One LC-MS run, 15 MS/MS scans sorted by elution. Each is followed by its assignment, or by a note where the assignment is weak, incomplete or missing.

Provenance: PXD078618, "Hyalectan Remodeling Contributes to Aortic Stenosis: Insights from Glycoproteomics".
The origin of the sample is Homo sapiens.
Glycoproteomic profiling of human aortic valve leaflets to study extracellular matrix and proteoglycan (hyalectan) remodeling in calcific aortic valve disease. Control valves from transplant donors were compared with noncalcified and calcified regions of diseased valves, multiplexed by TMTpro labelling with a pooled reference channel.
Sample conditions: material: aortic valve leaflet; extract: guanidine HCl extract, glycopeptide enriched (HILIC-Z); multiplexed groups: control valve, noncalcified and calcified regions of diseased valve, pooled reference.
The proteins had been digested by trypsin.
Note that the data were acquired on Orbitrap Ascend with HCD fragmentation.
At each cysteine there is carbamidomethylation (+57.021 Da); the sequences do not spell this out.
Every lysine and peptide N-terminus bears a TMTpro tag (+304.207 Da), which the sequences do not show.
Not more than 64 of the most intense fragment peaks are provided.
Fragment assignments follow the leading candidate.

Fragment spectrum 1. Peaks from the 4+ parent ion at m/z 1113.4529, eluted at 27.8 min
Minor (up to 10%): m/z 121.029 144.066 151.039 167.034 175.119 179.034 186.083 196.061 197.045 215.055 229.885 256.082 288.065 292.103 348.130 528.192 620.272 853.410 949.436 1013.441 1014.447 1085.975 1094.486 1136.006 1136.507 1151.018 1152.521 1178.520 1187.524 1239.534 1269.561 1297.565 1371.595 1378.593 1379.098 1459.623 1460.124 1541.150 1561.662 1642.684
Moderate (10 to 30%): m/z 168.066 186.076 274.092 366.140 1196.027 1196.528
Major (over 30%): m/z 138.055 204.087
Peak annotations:
138.055  HexNAc fragment oxonium
144.066  HexNAc fragment oxonium
168.066  HexNAc-2H2O oxonium
175.119  y1
186.076  HexNAc-H2O oxonium
204.087  HexNAc oxonium
274.092  NeuAc-H2O oxonium
292.103  NeuAc oxonium
366.140  HexHexNAc oxonium
528.192  Hex2HexNAc oxonium
620.272  y10 2+
853.410  y7
949.436  b6
1013.441  y8
1014.447  y8 13C
1094.486  Y0 2+
1196.027  Y1 2+
1196.528  Y1 2+ 13C
1239.534  y10
1297.565  Y2 2+
1378.593  Y3 2+
1379.098  Y3 2+ 13C
1459.623  Y4 2+
Top hit: GPNCSEPECPGNCHLR, glycosylated (about 2263 Da of glycan, composition uncertain)
Match probability: 90%
Alternative assignments: n/a
Measured neutral mass: 4449.782 Da

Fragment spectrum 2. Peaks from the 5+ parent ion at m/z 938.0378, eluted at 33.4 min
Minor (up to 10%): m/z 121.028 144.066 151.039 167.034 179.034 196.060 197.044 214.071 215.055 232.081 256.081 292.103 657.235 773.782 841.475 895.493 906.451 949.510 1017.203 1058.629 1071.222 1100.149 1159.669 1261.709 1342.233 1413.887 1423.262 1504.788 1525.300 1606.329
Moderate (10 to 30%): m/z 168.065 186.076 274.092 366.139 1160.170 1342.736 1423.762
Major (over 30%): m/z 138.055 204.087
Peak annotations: none made
Top hit: none found
Measured neutral mass: 4685.153 Da

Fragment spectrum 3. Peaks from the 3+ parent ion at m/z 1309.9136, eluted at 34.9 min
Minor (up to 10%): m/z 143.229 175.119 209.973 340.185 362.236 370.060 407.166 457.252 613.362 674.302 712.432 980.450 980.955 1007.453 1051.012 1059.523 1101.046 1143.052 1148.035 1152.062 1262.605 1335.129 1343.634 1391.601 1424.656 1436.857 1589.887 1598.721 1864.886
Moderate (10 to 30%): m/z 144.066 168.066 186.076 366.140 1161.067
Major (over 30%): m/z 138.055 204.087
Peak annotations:
138.055  HexNAc fragment oxonium
144.066  HexNAc fragment oxonium
168.066  HexNAc-2H2O oxonium
175.119  y1
186.076  HexNAc-H2O oxonium
204.087  HexNAc oxonium
362.236  b1
366.140  HexHexNAc oxonium
457.252  y4
613.362  b4
674.302  y6
712.432  b5
1059.523  Y0 2+
1161.067  Y1 2+
1262.605  Y2 2+
1343.634  Y3 2+
1424.656  Y4 2+
Top hit: GPPGVNGTQGFQGCPGQR with an N-glycan of about 1810 Da, composition not settled
Match probability: 90%
Alternative assignments: n/a
Measured neutral mass: 3926.719 Da

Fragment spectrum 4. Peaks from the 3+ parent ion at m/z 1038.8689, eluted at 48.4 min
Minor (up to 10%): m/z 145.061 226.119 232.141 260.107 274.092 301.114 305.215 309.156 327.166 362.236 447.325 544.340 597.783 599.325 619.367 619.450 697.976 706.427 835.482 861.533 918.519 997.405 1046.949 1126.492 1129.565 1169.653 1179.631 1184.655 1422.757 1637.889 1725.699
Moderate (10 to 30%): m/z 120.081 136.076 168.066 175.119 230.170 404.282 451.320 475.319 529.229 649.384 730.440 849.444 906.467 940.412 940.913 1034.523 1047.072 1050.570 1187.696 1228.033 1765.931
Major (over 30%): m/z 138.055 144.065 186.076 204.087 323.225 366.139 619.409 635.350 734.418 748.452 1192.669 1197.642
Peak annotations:
120.081  immonium F
138.055  HexNAc fragment oxonium
144.065  HexNAc fragment oxonium
145.061  int(SG)
168.066  HexNAc-2H2O oxonium
186.076  HexNAc-H2O oxonium
204.087  HexNAc oxonium
226.119  int(PQ)
305.215  tag ion
309.156  int(PQT-H2O)
327.166  int(PQT)
366.139  HexHexNAc oxonium
404.282  b1
451.320  y1
619.409  y3
649.384  b4
730.440  b5-H2O
748.452  b5
835.482  b6
861.533  y5
918.519  b7-H2O
1050.570  b8
1169.653  a9
1179.631  b9-H2O
1187.696  y8
1192.669  Y0 2+
1197.642  b9
1422.757  b11
1765.931  b14
Top hit: VSGTVSTNFPQTIEPAK and O-linked sugar of composition HexNAc2Hex2 (+730.264 Da), position not fixed by the fragments
Match probability: 90%
Alternative assignments: n/a
Measured neutral mass: 3113.585 Da

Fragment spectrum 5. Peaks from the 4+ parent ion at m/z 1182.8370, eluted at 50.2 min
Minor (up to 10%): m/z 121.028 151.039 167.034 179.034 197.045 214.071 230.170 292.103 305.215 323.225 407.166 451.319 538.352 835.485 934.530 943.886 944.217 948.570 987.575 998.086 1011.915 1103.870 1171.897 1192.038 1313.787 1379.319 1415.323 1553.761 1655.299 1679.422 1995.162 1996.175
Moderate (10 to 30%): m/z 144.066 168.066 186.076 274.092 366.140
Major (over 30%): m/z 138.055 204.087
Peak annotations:
138.055  HexNAc fragment oxonium
144.066  HexNAc fragment oxonium
168.066  HexNAc-2H2O oxonium
186.076  HexNAc-H2O oxonium
204.087  HexNAc oxonium
305.215  tag ion
366.140  HexHexNAc oxonium
451.319  y1
538.352  y2
835.485  y5
943.886  Y1 3+
944.217  Y1 3+ 13C
948.570  y6
1313.787  Y0 2+
1415.323  Y1 2+
Top hit: TQLAKNETLALPAESK with an N-glycan of about 2102 Da, composition not settled
Match probability: 90%
Alternative assignments: n/a
Measured neutral mass: 4727.319 Da

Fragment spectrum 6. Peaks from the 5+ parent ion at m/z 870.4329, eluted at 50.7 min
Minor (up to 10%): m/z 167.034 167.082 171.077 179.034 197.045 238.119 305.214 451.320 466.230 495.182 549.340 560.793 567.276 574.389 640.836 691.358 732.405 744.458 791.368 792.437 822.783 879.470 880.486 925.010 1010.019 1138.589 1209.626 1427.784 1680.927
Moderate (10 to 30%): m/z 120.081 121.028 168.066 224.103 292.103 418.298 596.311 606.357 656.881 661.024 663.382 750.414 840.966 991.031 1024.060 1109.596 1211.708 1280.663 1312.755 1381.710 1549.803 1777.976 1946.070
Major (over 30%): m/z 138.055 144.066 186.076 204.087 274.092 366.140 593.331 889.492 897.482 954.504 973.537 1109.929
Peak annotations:
120.081  immonium F
138.055  HexNAc fragment oxonium
144.066  HexNAc fragment oxonium
168.066  HexNAc-2H2O oxonium
186.076  HexNAc-H2O oxonium
204.087  HexNAc oxonium
274.092  NeuAc-H2O oxonium
292.103  NeuAc oxonium
305.214  tag ion
366.140  HexHexNAc oxonium
418.298  b1
451.320  y1
466.230  int(PPGVD)
549.340  b2
567.276  int(PPGVDT)
593.331  y14 3+
606.357  y8 2+
656.881  y9 2+
663.382  b3
732.405  b4-H2O
750.414  b4
792.437  y12 2+
840.966  y13 2+
879.470  b5-H2O
880.486  y14-H2O 2+
889.492  y14 2+
897.482  b5
925.010  y15 2+
954.504  b6
973.537  y16 2+
1024.060  y17 2+
1109.596  Y0 3+
1109.929  Y0 3+ 13C
1138.589  b8
1209.626  b9
1211.708  y8
1280.663  b10
1312.755  y9
1381.710  b11
1427.784  y10
1549.803  b13
1680.927  y13
1777.976  y14
1946.070  y16
Top hit: IMNSFGPSAATPAPPGVDTPPPSRPEK and O-linked sugar of composition HexNAc2Hex2NeuAc1 (+1021.360 Da), position not fixed by the fragments
Match probability: 90%
Alternative assignments: n/a
Measured neutral mass: 4347.128 Da

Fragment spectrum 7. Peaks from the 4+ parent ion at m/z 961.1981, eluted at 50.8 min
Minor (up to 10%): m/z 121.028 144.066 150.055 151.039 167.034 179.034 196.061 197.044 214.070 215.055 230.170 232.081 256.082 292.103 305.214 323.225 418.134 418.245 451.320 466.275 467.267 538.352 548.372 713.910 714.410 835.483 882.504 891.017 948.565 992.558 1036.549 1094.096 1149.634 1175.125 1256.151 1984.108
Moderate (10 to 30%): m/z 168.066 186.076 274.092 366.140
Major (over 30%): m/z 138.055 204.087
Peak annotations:
138.055  HexNAc fragment oxonium
144.066  HexNAc fragment oxonium
168.066  HexNAc-2H2O oxonium
186.076  HexNAc-H2O oxonium
204.087  HexNAc oxonium
305.214  tag ion
366.140  HexHexNAc oxonium
418.245  y5 2+
451.320  y1
466.275  y6-NH3 2+
538.352  y2
835.483  y5
891.017  Y0 2+
948.565  y6
992.558  Y1 2+
1094.096  Y2 2+
1175.125  Y3 2+
1256.151  Y4 2+
1984.108  Y1
Top hit: NETLALPAESK with an N-glycan of about 2061 Da, composition not settled
Match probability: 90%
Alternative assignments: n/a
Measured neutral mass: 3840.763 Da

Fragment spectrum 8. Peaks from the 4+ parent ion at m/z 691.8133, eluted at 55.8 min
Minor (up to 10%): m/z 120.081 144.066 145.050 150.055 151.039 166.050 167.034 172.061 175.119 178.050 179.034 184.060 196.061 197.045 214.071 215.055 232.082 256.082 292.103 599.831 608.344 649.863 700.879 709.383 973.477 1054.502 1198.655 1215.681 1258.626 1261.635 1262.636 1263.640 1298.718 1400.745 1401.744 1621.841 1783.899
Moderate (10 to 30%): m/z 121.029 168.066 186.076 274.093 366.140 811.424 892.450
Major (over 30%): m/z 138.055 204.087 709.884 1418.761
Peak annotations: none made
Top hit: unassigned
Measured neutral mass: 2763.224 Da

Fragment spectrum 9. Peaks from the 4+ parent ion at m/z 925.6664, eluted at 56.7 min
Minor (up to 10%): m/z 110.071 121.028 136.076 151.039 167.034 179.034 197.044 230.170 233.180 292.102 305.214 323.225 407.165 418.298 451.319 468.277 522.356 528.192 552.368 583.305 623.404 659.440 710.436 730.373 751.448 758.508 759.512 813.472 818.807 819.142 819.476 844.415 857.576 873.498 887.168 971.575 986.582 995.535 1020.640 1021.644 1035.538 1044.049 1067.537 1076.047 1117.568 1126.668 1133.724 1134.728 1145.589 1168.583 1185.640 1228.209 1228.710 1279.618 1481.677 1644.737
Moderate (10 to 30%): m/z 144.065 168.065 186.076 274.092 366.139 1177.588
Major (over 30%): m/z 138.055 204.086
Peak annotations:
136.076  immonium Y
138.055  HexNAc fragment oxonium
144.065  HexNAc fragment oxonium
168.065  HexNAc-2H2O oxonium
186.076  HexNAc-H2O oxonium
204.086  HexNAc oxonium
274.092  NeuAc-H2O oxonium
292.102  NeuAc oxonium
305.214  tag ion
366.139  HexHexNAc oxonium
451.319  y1
468.277  b1
522.356  y2
528.192  Hex2HexNAc oxonium
583.305  b2
623.404  y3
710.436  y4
730.373  b3
844.415  b4
873.498  y5
986.582  y6
1076.047  Y0 2+
1177.588  Y1 2+
Top hit: YDFN[Glycan:HexNAc3Hex4NeuAc1]SSM[Oxidation]LYSTAK
Match probability: 90%
Alternative assignments: n/a
Modifications: an N-glycan of composition HexNAc3Hex4NeuAc1 on N4 and oxidation on M7 | Share of listed intensity explained: 75% | Cleavages seen: 10 of 12 | Measured neutral mass: 3698.636 Da | Residues the ladder does not order: S5-M7

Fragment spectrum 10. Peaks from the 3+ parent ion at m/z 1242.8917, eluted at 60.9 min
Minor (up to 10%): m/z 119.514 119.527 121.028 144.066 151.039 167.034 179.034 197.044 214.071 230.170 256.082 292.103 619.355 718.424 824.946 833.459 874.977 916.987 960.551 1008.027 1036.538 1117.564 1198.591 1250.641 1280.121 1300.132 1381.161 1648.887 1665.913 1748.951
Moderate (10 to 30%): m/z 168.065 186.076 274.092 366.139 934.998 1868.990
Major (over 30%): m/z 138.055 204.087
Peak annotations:
138.055  HexNAc fragment oxonium
144.066  HexNAc fragment oxonium
168.065  HexNAc-2H2O oxonium
186.076  HexNAc-H2O oxonium
204.087  HexNAc oxonium
274.092  NeuAc-H2O oxonium
292.103  NeuAc oxonium
366.139  HexHexNAc oxonium
619.355  y5
718.424  y6
833.459  Y0 2+
934.998  Y1 2+
960.551  y8
1008.027  Y1+Fuc 2+
1036.538  Y2 2+
1117.564  Y3 2+
1198.591  Y4 2+
1665.913  Y0
1868.990  Y1
Top hit: N[Glycan:HexNAc4Hex5Fuc1NeuAc1]ASEIEVPFVTR picked at isotope +1
Match probability: 90%
Alternative assignments: n/a
Modifications: an N-glycan of composition HexNAc4Hex5Fuc1NeuAc1 on N1 | Share of listed intensity explained: 88% | Cleavages seen: 3 of 11 | Measured neutral mass: 3725.653 Da (M+1 peak) | Residues the ladder does not order: N1-E4, I5-E6, P8-R12

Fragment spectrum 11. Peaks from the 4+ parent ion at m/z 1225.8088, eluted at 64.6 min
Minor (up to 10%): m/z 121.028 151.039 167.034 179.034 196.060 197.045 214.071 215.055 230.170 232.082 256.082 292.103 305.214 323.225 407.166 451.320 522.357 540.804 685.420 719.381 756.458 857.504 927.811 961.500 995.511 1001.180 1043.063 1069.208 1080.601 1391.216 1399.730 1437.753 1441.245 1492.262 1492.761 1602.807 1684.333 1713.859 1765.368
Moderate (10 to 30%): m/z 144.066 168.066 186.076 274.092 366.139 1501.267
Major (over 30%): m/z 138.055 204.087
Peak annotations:
138.055  HexNAc fragment oxonium
144.066  HexNAc fragment oxonium
168.066  HexNAc-2H2O oxonium
186.076  HexNAc-H2O oxonium
204.087  HexNAc oxonium
305.214  tag ion
366.139  HexHexNAc oxonium
451.320  y1
522.357  y2
540.804  b6 2+
685.420  y3
719.381  b9 2+
756.458  y4
857.504  y5
1001.180  Y1 3+
1080.601  b6
1399.730  Y0 2+
1437.753  b9
1501.267  Y1 2+
1602.807  Y2 2+
1713.859  b11
Top hit: YELRVDLEDFENNTAYAK carrying about 2102 Da of N-glycan of unsettled composition
Match probability: 90%
Alternative assignments: n/a
Measured neutral mass: 4899.206 Da

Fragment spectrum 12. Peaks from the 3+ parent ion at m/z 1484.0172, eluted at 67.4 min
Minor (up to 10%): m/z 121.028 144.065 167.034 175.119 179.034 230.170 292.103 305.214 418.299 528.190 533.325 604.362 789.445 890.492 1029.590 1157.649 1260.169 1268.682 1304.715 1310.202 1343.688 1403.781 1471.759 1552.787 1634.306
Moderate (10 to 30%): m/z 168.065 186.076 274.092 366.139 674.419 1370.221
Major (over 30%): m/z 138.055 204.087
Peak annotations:
138.055  HexNAc fragment oxonium
144.065  HexNAc fragment oxonium
168.065  HexNAc-2H2O oxonium
175.119  y1
186.076  HexNAc-H2O oxonium
204.087  HexNAc oxonium
274.092  NeuAc-H2O oxonium
292.103  NeuAc oxonium
305.214  tag ion
366.139  HexHexNAc oxonium
418.299  b1
528.190  Hex2HexNAc oxonium
533.325  b2
604.362  b3
674.419  y6
789.445  y7
890.492  y8
1029.590  b7
1157.649  b8
1268.682  Y0 2+
1304.715  b9
1370.221  Y1 2+
1403.781  b10
1471.759  Y2 2+
1552.787  Y3 2+
Top hit: LDAPTNLQFVN[Glycan:HexNAc4Hex5NeuAc1]ETDSTVLVR
Match probability: 90%
Alternative assignments: n/a
Modifications: an N-glycan of composition HexNAc4Hex5NeuAc1 on N11 | Share of listed intensity explained: 95% | Cleavages seen: 11 of 19 | Measured neutral mass: 4449.030 Da | Residues the ladder does not order: P4-L7, N11-E12, S15-V19

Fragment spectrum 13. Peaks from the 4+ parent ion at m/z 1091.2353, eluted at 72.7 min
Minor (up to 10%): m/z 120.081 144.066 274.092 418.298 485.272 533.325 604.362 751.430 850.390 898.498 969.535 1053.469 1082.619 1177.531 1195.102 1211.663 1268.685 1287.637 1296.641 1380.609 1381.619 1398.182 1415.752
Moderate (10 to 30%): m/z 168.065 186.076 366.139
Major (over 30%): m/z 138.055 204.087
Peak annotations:
120.081  immonium F
138.055  HexNAc fragment oxonium
144.066  HexNAc fragment oxonium
168.065  HexNAc-2H2O oxonium
186.076  HexNAc-H2O oxonium
204.087  HexNAc oxonium
366.139  HexHexNAc oxonium
418.298  b1
533.325  b2
604.362  b3
751.430  b4
898.498  b5
969.535  b6
1082.619  b7
1195.102  Y0 2+
1211.663  b8
1268.685  b9
1296.641  Y1 2+
1398.182  Y2 2+
1415.752  b10
Top hit: LDAFFALEGFPTEPNSSSR carrying about 1972 Da of N-glycan of unsettled composition, taking the precursor as the M+1 isotope peak
Match probability: 90%
Alternative assignments: n/a
Measured neutral mass: 4360.912 Da

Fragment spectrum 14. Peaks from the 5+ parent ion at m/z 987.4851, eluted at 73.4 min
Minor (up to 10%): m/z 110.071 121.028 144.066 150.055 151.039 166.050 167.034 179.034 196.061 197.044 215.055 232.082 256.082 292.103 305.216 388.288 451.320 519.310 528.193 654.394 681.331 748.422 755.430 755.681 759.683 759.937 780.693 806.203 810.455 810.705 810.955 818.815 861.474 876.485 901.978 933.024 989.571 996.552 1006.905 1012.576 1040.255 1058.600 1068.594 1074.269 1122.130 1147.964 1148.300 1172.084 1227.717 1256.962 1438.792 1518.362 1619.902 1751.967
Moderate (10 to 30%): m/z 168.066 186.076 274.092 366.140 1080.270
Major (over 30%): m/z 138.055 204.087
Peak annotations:
110.071  immonium H
138.055  HexNAc fragment oxonium
144.066  HexNAc fragment oxonium
168.066  HexNAc-2H2O oxonium
186.076  HexNAc-H2O oxonium
204.087  HexNAc oxonium
274.092  NeuAc-H2O oxonium
292.103  NeuAc oxonium
305.216  tag ion
366.140  HexHexNAc oxonium
451.320  y1
519.310  b2
528.193  Hex2HexNAc oxonium
654.394  b6 2+
748.422  b14 3+
759.683  Y0 4+
759.937  Y0 4+ 13C
810.455  b9-NH3 2+
810.955  b9-NH3 2+ 13C
876.485  b10 2+
933.024  b11 2+
989.571  b12 2+
1012.576  Y0 3+
1058.600  y6
1080.270  Y1 3+
1122.130  b14 2+
1147.964  Y2 3+
1148.300  Y2 3+ 13C
1518.362  Y0 2+
1619.902  b9-NH3
1751.967  b10
Top hit: VDKDLQSLEDILHQVENK, glycosylated (about 1898 Da of glycan, composition uncertain)
Match probability: 90%
Alternative assignments: n/a
Measured neutral mass: 4932.389 Da

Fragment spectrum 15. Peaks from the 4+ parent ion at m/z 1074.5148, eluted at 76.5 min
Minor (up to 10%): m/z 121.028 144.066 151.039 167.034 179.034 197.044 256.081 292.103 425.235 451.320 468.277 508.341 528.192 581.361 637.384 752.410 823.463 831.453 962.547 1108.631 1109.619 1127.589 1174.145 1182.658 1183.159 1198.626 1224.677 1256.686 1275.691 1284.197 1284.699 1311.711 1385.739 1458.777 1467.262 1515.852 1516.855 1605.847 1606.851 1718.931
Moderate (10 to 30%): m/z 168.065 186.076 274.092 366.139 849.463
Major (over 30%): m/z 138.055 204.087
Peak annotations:
138.055  HexNAc fragment oxonium
144.066  HexNAc fragment oxonium
168.065  HexNAc-2H2O oxonium
186.076  HexNAc-H2O oxonium
204.087  HexNAc oxonium
366.139  HexHexNAc oxonium
425.235  y5 2+
451.320  y1
468.277  b1
508.341  y2
528.192  Hex2HexNAc oxonium
581.361  b2
637.384  y3
752.410  y4
823.463  b5
831.453  y5-H2O
849.463  y5
962.547  y6
1108.631  b8
1109.619  y7
1182.658  Y0 2+
1183.159  Y0 2+ 13C
1256.686  y8
1284.197  Y1 2+
1284.699  Y1 2+ 13C
1385.739  b10-NH3
1458.777  Y2+Fuc 2+
1515.852  b11
1516.855  b11 13C
Top hit: YLGNATAIFFLPDEGK with an N-glycan of about 1931 Da, composition not settled
Match probability: 90%
Alternative assignments: n/a
Measured neutral mass: 4294.030 Da